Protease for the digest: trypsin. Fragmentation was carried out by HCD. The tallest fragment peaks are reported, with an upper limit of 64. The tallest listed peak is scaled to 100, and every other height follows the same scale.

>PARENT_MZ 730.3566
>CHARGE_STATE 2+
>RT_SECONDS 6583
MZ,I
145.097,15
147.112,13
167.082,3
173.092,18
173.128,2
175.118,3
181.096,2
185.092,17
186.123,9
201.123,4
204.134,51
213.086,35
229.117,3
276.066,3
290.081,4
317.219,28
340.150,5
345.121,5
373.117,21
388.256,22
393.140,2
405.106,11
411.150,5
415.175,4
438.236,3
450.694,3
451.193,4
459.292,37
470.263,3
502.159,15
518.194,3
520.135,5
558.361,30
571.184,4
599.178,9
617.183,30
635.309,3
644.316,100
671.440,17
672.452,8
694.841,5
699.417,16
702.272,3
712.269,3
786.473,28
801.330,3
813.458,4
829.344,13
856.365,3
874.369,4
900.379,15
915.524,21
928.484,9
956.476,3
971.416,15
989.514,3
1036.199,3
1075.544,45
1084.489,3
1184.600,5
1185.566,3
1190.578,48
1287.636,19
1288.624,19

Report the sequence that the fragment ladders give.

Precursor m/z 730.3566, charge 2+, neutral mass 1458.699 Da.

Starting from water plus a proton (19.018), the y series reads from the C-terminus:
y1 147.112: +128.094 = K
y2 204.134: +57.022 = G
y3 317.219: +113.085 = L/I
y4 388.256: +71.037 = A
y5 459.292: +71.036 = A
y6 558.361: +99.069 = V
y7 671.440: +113.079 = L/I
y8 786.473: +115.033 = D
y9 915.524: +129.051 = E
y10 1075.544: +160.020 = C(+57.02)
y11 1190.578: +115.034 = D
y12 1287.636: +97.058 = P
Delta mass, final y ion to intact peptide (MH+): 172.07 = a mass that would fit A + T

What the steps support is [172.07 Da]PDC[Carbamidomethyl]EDLVAALGK; they leave the rest open. Any L could be I.

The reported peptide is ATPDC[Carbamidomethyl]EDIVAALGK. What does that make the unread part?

172.07 = AT (calculated 172.085)
Its calculated mass is 1458.702 Da, and the precursor gives 1458.699.

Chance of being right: 99%
Peak assignments: 145.097 is a2, 147.112 is y1, 173.092 is b2, 185.092 is internal PD-CO, 186.123 is y2-H2O, 201.123 is internal DI-CO, 204.134 is y2, 213.086 is internal PD, 229.117 is internal DI, 276.066 is internal DC[Carbamidomethyl], 290.081 is internal C[Carbamidomethyl]E, 317.219 is y3, 373.117 is internal PDC[Carbamidomethyl], 388.256 is y4, 405.106 is internal DC[Carbamidomethyl]E, 459.292 is y5, 502.159 is internal PDC[Carbamidomethyl]E, 518.194 is internal C[Carbamidomethyl]EDI, 520.135 is internal DC[Carbamidomethyl]ED, 558.361 is y6, 617.183 is internal PDC[Carbamidomethyl]ED, 635.309 is y12-H2O(2+), 644.316 is y12(2+), 671.440 is y7, 694.841 is y13(2+), 786.473 is y8, 915.524 is y9, 1075.544 is y10, 1190.578 is y11, 1287.636 is y12